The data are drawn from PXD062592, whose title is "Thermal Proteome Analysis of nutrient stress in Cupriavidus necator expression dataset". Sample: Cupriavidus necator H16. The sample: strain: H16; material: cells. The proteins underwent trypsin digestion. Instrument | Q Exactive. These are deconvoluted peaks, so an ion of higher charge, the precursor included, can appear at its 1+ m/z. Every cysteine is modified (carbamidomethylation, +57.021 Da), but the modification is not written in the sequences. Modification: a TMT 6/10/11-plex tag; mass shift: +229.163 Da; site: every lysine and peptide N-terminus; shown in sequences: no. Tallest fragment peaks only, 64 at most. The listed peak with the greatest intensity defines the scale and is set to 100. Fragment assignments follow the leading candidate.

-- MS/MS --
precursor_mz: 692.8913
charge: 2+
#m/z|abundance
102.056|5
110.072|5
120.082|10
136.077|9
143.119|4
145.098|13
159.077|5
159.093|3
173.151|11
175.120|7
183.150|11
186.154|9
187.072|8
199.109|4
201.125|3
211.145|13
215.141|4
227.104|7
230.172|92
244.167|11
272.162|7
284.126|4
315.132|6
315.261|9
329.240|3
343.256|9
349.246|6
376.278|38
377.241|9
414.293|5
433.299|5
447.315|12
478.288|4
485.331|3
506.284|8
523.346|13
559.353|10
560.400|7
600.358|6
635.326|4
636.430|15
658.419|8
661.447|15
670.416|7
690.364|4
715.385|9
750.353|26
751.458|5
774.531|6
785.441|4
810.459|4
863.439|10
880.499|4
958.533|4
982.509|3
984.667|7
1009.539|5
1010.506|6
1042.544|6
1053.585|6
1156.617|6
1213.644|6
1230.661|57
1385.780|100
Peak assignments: 120.082: immonium F, 230.172: tag ion, 315.261: a1, 343.256: b1, 376.278: y1, 414.293: b2, 485.331: b3, 523.346: y2, 600.358: b4, 670.416: y3, 715.385: b5, 785.441: y4, 1042.544: y7
ID: IAADDFFK, 90%
PTMs: only the fixed ones | Theoretical neutral mass: 1383.7804 Da | Intensity explained: 29% | Protein's organism: Cupriavidus necator | Precursor neutral mass: 1383.768 Da | Termini: one end was not made by the enzyme